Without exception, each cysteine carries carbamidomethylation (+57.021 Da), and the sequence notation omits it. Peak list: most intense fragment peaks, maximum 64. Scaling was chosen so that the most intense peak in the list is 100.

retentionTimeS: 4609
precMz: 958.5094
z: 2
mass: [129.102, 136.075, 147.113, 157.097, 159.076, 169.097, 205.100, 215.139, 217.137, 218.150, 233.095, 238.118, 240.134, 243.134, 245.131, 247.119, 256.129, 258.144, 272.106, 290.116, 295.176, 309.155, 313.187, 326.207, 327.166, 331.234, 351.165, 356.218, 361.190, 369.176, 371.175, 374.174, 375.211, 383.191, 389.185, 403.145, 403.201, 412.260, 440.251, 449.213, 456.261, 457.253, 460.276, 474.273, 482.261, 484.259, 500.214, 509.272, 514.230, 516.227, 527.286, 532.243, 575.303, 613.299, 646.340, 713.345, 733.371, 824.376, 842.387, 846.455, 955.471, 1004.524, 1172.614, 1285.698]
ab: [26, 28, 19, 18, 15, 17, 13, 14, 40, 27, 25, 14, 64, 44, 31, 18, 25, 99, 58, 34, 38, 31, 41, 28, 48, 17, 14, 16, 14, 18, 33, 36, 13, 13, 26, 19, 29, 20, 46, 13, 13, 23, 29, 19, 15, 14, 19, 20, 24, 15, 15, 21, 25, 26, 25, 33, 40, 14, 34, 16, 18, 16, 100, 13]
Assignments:
m/z 147.113: y1 +K
m/z 218.150: y2 +A
m/z 331.234: y3 +I
m/z 460.276: y4 +E
m/z 575.303: y5 +D
m/z 646.340: y6 +A
m/z 733.371: y7 +S
m/z 846.455: y8 +L
m/z 1004.524: y10 +SA
m/z 1172.614: y12 +PA
m/z 1285.698: y13 +L
m/z 157.097: b2 +VG
m/z 258.144: b3 +T
m/z 389.185: b4 +M
m/z 240.134: b3-H2O
m/z 371.175: b4-H2O
m/z 484.259: b5-H2O
m/z 613.299: b6-H2O
m/z 129.102: a2
m/z 361.190: a4
m/z 238.118: int. PAS-H2O
m/z 256.129: int. PAS
m/z 272.106: int. GTM-H2O
m/z 290.116: int. GTM
m/z 327.166: int. PASA
m/z 356.218: int. IEL
m/z 374.174: int. MIE
m/z 403.145: int. SADE
m/z 403.201: int. GTMI
m/z 440.251: int. PASAL
Hits:
  VGTMIELPASALSADEIAK	99%
Mods: none; Intensity explained: 56%; Bonds covered: 14 of 18; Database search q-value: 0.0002

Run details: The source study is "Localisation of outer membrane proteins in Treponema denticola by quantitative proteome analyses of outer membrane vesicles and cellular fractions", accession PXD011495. Species: Treponema denticola ATCC 35405. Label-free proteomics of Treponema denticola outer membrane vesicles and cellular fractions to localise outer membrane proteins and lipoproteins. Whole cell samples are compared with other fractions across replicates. Experimental condition: strain: ATCC 35405. The peptides result from digestion with trypsin. Measured on Q Exactive.